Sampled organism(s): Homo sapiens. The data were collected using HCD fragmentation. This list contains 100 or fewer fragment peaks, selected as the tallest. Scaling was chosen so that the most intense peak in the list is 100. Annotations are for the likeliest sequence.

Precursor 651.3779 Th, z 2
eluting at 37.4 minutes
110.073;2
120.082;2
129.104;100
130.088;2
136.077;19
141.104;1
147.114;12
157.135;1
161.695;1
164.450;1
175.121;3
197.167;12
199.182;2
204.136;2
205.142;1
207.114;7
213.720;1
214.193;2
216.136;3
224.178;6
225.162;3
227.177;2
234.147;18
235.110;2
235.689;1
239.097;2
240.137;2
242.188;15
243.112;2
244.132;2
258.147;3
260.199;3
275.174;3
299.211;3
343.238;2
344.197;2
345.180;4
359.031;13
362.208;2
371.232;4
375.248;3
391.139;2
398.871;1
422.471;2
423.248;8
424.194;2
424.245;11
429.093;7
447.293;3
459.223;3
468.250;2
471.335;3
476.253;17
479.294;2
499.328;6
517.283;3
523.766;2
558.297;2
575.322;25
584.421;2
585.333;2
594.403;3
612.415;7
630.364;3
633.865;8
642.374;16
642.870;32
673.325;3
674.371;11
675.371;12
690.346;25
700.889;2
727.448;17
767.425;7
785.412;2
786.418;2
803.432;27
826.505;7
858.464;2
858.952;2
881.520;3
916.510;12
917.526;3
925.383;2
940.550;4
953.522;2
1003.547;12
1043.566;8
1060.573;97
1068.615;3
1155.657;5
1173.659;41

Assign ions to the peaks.
147.114 -> y1 +K; 234.147 -> y2 +S; 362.208 -> y3 +Q; 476.253 -> y4 +N; 575.322 -> y5 +V; 690.346 -> y6 +D; 803.432 -> y7 +I; 916.510 -> y8 +L; 1003.547 -> y9 +S; 1060.573 -> y10 +G; 1173.659 -> y11 +I; 242.188 -> b2 +KI; 299.211 -> b3 +G; 499.328 -> b5 +SL; 612.415 -> b6 +I; 727.448 -> b7 +D; 826.505 -> b8 +V; 940.550 -> b9 +N; 1068.615 -> b10 +Q; 1155.657 -> b11 +S; 129.104 -> y1-H2O; 130.088 -> y1-NH3; 216.136 -> y2-H2O; 344.197 -> y3-H2O; 345.180 -> y3-NH3; 459.223 -> y4-NH3; 558.297 -> y5-NH3; 673.325 -> y6-NH3; 785.412 -> y7-H2O; 786.418 -> y7-NH3; 224.178 -> b2-H2O; 225.162 -> b2-NH3; 594.403 -> b6-H2O; 214.193 -> a2; 471.335 -> a5; 584.421 -> a6; 642.374 -> parent-H2O²⁺; 642.870 -> parent-NH3²⁺; 199.182 -> int. LI-CO; 227.177 -> int. LI; 240.137 -> int. IGS-H2O; 243.112 -> int. NQ; 258.147 -> int. IGS; 371.232 -> int. IGSL

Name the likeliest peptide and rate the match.
* KIGSLIDVNQSK: 99%